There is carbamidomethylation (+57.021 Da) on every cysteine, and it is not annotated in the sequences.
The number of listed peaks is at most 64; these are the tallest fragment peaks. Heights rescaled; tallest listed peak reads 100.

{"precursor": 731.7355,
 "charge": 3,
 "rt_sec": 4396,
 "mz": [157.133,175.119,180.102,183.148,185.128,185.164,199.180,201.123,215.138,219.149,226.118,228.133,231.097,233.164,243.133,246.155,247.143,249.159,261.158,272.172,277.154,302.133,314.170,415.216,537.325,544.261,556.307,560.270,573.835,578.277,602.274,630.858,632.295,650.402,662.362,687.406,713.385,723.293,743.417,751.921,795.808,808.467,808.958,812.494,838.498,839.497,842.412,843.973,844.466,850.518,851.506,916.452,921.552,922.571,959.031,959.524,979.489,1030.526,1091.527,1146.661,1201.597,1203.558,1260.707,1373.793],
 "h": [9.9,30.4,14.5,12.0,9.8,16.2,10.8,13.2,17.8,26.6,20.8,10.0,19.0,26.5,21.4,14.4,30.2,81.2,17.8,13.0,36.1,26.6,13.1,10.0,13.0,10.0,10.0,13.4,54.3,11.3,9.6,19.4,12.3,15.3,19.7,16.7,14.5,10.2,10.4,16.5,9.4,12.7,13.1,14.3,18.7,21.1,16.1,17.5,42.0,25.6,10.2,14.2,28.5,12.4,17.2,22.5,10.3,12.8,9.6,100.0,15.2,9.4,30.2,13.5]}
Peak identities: {"internal-AI-CO": 157.133, "y1": 175.119, "internal-AI": 185.128, "internal-SL": 201.123, "internal-IE-CO": 215.138, "internal-PQ": 226.118, "internal-LN": 228.133, "internal-TE": 231.097, "internal-IE": 243.133, "a2": 249.159, "b2": 277.154, "internal-TEA": 302.133, "internal-EAI": 314.170, "internal-TEAI": 415.216, "b5-H2O": 560.270, "y10++": 573.835, "b5": 578.277, "y11++": 630.858, "y5": 650.402, "y12++": 687.406, "y13-NH3++": 743.417, "y13++": 751.921, "y14++": 808.467, "y15++": 843.973, "y7": 850.518, "y8": 921.552, "y17++": 959.031, "b9-NH3": 1030.526, "y10": 1146.661, "y11": 1260.707, "y12": 1373.793}
Suggested sequence: LYTEAIELNPQASLLYAKR
Certainty: 99%
Alternative assignments: none found
Elemental formula: C100H161N25O30
Theoretical neutral mass: 2192.1841 Da
Error: +0.3 ppm
Backbone bonds with an ion: 11 of 18
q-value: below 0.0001
Neutral mass: 2192.185 Da

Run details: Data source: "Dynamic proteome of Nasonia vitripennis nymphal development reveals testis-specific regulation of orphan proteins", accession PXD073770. Sample organism: Nasonia vitripennis. The proteins underwent trypsin digestion. Instrument used: Q Exactive HF.